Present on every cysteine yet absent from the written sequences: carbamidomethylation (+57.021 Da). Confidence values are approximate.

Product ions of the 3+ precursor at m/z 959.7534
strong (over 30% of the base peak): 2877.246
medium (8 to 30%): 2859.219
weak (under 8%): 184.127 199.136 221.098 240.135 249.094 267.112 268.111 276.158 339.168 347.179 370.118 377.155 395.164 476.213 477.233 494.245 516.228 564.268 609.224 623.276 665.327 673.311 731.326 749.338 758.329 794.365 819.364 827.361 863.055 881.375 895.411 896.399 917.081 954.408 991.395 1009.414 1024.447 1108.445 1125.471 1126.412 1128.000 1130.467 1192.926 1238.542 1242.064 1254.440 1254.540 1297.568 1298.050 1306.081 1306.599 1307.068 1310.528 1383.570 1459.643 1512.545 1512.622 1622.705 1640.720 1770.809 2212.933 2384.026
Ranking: {"EHQVEEEQVEKEEETETETSSNEK": 0.99}
Modified residues: none | Chemical formula: C115H181N31O55 | Bonds covered: 18 of 23
Annotated peaks: y2 = 276.158, y4 = 477.233, y5 = 564.268, y6 = 665.327, y7 = 794.365, y8 = 895.411, y9 = 1024.447, y10 = 1125.471, y11 = 1254.540, y12 = 1383.570, y13 = 1512.622, y14 = 1640.720, y19++ = 1128.000, y20 = 2384.026, y21++ = 1242.064, y22++ = 1306.081, b2 = 267.112, b3 = 395.164, b4 = 494.245, b5 = 623.276, b7 = 881.375, b8 = 1009.414, b18 = 2212.933, y10-NH3 = 1108.445, y14-H2O = 1622.705, y22-NH3++ = 1297.568, b2-H2O = 249.094, b3-H2O = 377.155, b8-H2O = 991.395, prec = 2877.246

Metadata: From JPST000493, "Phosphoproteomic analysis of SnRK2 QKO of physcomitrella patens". Recorded for this sample: organism: Physcomitrella patens. Proteins were digested with trypsin. Acquired on TripleTOF 5600.